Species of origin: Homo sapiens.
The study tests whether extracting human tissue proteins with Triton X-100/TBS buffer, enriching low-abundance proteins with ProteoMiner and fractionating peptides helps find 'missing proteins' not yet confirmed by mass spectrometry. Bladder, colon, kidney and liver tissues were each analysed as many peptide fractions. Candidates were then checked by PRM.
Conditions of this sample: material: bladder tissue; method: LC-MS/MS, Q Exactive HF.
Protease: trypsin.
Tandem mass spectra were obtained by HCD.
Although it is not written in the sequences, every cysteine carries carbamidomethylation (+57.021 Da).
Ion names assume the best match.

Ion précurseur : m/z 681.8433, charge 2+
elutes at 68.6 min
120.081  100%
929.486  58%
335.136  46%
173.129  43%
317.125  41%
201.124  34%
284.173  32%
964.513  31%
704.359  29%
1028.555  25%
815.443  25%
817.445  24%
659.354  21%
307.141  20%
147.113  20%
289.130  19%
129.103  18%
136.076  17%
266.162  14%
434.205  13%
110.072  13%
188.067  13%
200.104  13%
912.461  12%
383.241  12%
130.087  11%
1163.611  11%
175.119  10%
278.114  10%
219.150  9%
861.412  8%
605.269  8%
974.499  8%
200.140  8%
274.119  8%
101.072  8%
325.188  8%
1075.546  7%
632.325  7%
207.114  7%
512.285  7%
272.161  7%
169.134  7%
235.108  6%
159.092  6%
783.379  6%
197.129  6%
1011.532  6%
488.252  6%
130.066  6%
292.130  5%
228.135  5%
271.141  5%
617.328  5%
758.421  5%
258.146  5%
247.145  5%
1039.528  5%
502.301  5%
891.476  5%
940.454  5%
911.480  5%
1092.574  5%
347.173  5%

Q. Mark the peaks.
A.
147.113: y1
284.173: y2
383.241: y3
512.285: y4
659.354: y5
758.421: y6
815.443: y7
929.486: y8
1028.555: y9
188.067: b2
335.136: b3
434.205: b4
605.269: b6
129.103: y1-18
130.087: y1-17
266.162: y2-18
911.480: y8-18
912.461: y8-17
1011.532: y9-17
317.125: b3-18
307.141: a3
207.114: int. SF-28
219.150: int. FV-28
235.108: int. SF
247.145: int. FV
271.141: int. VNG
110.072: imm. H
120.081: imm. F

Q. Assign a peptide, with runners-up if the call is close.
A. [Carbamyl]-GSFVNGVFEVHK
Assignment confidence: almost certain
Competing matches: n/a